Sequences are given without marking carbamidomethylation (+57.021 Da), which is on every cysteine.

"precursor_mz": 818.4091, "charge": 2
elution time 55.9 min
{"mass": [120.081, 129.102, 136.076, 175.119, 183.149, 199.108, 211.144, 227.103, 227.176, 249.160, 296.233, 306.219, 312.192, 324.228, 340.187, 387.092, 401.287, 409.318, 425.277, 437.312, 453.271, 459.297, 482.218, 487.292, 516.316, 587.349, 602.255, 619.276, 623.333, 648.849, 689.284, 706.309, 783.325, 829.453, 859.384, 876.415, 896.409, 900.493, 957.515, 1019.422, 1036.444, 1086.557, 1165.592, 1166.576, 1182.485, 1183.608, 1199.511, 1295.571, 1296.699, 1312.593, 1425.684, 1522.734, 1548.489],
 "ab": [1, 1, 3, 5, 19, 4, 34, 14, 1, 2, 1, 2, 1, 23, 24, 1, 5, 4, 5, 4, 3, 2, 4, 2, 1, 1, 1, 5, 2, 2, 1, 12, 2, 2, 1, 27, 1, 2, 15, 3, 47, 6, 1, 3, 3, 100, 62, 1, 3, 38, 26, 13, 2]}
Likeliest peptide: LPLLYCGLSHCFR [high]
Chemical formula: C74H114N20O18S2
Explained intensity: 63%
Backbone bonds with an ion: 10 of 12
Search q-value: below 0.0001
Measured neutral mass: 1634.804 Da
Fragment matches:
- immonium F, 120.081
- immonium Y, 136.076
- y1, 175.119
- a2, 183.149
- b2, 211.144
- int(LL), 227.176
- a3, 296.233
- b3-H2O, 306.219
- b3, 324.228
- a4, 409.318
- b4, 437.312
- y3, 482.218
- int(PLLY), 487.292
- y4-NH3, 602.255
- y4, 619.276
- y5-NH3, 689.284
- y5, 706.309
- y7-NH3, 859.384
- y7, 876.415
- y8-NH3, 1019.422
- y8, 1036.444
- y9-NH3, 1182.485
- y9, 1199.511
- y10-NH3, 1295.571
- y10, 1312.593
- y11, 1425.684
- y12, 1522.734
Probably mixed in: LPELPEGANQADILR/2 at m/z 818.44, with b3 340.187, y3 401.287, b4 453.271, y4 516.316, y5 587.349, y7 829.453, y8 900.493, y9 957.515, y10 1086.557, y11 1183.608, y12 1296.699

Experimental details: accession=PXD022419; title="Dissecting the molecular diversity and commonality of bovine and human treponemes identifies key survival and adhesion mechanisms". Sample details: organism: Treponema phagedenis; material: cell pellet. Cleavage enzyme: trypsin. These spectra were measured on Q Exactive.